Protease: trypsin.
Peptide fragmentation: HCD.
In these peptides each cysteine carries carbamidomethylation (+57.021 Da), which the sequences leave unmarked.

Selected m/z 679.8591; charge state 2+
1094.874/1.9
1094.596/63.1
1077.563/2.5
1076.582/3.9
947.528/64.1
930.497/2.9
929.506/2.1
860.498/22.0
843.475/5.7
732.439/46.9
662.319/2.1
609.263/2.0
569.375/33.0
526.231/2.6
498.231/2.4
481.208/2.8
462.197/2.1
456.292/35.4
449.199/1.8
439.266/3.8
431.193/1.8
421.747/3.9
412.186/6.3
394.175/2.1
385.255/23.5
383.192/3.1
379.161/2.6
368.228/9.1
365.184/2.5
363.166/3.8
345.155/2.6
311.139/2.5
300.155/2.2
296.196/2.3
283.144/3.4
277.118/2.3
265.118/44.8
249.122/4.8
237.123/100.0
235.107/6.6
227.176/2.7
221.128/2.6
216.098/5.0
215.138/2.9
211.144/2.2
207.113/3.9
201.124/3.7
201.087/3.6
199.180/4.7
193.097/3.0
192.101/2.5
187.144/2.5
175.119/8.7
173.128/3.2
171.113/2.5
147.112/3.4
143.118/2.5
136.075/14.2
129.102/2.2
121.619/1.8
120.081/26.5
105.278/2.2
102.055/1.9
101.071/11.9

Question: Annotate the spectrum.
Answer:
y1 +R 175.119
y3 +PL 385.255
y4 +A 456.292
y5 +I 569.375
y6 +Y 732.439
y7 +Q 860.498
y8 +S 947.528
y9 +F 1094.596
b2 +TY 265.118
b3 +F 412.186
y3-NH3 368.228
y4-NH3 439.266
y7-NH3 843.475
y8-NH3 930.497
y9-H2O 1076.582
y9-NH3 1077.563
b3-H2O 394.175
b4-H2O 481.208
b5-H2O 609.263
a2 237.123
int. FS-CO 207.113
int. PL 211.144
int. SQ 216.098
int. FS 235.107
int. YF-CO 283.144
int. YF 311.139
int. FSQ-H2O 345.155
int. FSQ 363.166
int. SQY 379.161
int. YFSQ 526.231
immonium Q 101.071
immonium F 120.081
immonium Y 136.075

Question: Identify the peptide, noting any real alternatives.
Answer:
  TYFSQYIAPLR | 0.99